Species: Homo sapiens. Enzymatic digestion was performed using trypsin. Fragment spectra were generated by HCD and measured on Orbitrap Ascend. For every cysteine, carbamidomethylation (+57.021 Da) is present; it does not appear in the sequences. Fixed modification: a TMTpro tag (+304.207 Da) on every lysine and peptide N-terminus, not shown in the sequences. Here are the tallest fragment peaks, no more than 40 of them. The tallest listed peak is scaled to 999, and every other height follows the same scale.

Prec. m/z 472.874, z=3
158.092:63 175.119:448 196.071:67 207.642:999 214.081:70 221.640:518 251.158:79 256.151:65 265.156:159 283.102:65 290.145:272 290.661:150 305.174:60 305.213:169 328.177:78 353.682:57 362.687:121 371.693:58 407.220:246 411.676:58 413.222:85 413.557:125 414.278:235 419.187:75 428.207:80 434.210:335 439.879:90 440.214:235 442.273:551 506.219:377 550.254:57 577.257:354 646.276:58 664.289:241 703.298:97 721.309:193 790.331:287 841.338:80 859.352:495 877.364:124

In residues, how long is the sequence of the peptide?
It has 10 residues.

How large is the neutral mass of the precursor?
First m/z − 1.00728, then × 3: 1415.600 Da.

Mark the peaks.
175.119: y1 +R, 290.145: y2 +D, 419.187: y3 +E, 506.219: y4 +S, 577.257: y5 +A, 664.289: y6 +S, 721.309: y7 +G, 442.273: b1 +H, 221.640: b1^2, 265.156: b2^2 +S, 158.092: y1-NH3, 646.276: y6-H2O, 703.298: y7-H2O, 790.331: y8-H3PO4, 877.364: y9-H3PO4, 256.151: b2-H2O^2, 328.177: b4-H3PO4^2, 371.693: b5-H3PO4^2, 411.676: b5-H2O^2, 414.278: a1, 440.214: precursor-H3PO4^3, 305.213: cleaved tag

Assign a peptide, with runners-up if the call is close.
HSS(+79.97)GSASEDR (high, 95%)

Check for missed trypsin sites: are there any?
No, none.

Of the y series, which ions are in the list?
y1, y2, y3, y4, y5, y6 and y7.

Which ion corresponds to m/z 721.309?
m/z 721.309 = y7; the last 7 residues (GSASEDR), charge 1+.